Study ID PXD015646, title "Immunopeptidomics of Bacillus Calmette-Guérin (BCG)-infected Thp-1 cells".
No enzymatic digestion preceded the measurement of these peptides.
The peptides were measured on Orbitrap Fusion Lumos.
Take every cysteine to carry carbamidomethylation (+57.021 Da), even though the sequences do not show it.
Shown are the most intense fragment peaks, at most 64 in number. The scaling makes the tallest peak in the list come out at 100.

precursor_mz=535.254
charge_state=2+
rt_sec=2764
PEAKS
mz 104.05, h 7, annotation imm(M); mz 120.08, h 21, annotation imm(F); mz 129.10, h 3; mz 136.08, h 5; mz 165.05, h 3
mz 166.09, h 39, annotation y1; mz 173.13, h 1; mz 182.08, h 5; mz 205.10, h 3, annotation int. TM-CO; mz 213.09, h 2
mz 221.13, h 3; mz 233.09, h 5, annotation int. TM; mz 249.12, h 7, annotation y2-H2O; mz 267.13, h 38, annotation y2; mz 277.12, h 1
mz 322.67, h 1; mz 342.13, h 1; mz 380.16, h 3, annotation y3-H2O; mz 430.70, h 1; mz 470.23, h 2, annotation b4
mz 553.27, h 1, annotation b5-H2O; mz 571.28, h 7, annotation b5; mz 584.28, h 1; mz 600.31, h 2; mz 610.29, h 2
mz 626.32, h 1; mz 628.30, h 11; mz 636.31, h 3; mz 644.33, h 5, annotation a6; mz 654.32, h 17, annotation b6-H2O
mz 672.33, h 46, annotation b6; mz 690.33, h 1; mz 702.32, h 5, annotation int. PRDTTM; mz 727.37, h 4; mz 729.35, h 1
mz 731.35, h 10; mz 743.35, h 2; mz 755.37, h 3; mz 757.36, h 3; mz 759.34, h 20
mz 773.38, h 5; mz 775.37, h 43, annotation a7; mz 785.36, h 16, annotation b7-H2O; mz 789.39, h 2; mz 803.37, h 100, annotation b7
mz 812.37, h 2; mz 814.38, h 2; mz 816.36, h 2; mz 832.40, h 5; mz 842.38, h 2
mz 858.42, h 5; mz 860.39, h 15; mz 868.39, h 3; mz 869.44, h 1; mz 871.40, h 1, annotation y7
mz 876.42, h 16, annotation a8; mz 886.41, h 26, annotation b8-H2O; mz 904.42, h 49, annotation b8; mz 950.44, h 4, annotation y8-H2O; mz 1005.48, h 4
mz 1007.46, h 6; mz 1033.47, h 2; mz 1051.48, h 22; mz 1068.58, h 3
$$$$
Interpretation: TPRDTTMTF (almost certain)
Molecular formula: C45H72N12O16S
Calculated monoisotopic mass: 1068.4910 Da
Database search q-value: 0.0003
Protein: Calcium-transporting ATPase type 2C member 1 (ATP2C1, P98194)
Location: 804-812
Measured neutral mass: 1068.493 Da
Residues the ladder does not order: T1-P2, R3-D4